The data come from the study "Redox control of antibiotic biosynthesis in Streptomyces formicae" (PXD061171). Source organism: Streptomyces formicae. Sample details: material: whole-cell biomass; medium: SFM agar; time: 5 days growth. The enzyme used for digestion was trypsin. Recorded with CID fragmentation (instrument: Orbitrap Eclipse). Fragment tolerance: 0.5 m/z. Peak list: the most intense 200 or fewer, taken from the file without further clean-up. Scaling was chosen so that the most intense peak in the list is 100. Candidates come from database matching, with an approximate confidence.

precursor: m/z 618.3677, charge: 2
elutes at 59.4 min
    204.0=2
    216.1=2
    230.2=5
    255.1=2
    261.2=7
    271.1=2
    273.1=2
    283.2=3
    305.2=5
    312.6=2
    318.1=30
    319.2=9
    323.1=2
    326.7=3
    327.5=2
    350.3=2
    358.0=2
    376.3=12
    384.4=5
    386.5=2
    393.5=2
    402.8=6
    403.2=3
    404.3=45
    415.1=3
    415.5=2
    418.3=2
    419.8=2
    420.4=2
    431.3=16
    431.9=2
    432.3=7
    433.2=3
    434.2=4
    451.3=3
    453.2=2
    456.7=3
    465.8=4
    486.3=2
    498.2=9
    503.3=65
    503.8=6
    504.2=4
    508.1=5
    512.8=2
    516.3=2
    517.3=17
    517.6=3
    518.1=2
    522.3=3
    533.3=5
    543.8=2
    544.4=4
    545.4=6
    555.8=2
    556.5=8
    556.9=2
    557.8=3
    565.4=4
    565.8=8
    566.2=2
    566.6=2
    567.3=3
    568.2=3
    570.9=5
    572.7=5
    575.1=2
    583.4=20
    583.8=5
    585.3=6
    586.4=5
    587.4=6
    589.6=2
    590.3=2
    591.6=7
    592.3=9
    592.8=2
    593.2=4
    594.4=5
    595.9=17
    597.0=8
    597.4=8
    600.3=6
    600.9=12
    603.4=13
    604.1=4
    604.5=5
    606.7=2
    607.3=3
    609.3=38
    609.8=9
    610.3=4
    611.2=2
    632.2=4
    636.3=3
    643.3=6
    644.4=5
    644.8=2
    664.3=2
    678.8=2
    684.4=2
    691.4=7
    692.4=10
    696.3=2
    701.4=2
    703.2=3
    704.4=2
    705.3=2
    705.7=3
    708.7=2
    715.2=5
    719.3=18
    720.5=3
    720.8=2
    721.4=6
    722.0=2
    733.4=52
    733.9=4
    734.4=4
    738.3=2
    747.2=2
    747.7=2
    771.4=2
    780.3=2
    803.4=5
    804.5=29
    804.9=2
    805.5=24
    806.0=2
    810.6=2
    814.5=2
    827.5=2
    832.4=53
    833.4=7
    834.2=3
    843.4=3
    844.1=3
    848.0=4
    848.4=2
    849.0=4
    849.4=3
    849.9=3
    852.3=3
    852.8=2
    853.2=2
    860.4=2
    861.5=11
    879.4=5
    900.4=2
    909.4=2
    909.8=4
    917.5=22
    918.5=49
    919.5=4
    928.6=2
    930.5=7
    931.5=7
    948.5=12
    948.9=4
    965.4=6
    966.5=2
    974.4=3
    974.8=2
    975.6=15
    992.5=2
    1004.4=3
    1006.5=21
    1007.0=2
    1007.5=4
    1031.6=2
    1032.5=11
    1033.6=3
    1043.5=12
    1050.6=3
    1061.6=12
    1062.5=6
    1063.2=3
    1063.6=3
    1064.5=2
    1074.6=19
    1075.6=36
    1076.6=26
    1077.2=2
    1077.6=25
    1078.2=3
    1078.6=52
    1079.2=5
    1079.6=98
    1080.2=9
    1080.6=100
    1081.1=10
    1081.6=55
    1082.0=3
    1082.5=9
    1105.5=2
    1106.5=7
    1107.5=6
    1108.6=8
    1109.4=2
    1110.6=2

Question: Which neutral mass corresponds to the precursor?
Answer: The m/z less the proton mass (1.00728), all multiplied by 2, is 1234.721 Da.

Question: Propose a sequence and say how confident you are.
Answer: (+304.21)-VISEAGSLR 99%

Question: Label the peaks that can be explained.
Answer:
- a1, 376.3
- b1, 404.3
- y5, 503.3
- b2, 517.3
- precursor-H2O(2+), 609.3
- y7, 719.3
- y7 iso1, 720.5
- b4, 733.4
- b5, 804.5
- y8-H2O, 814.5
- y8, 832.4
- y8 iso1, 833.4
- b6, 861.5
- b7-H2O, 930.5
- b7, 948.5
- b8-H2O, 1043.5
- b8, 1061.6
- b8 iso1, 1062.5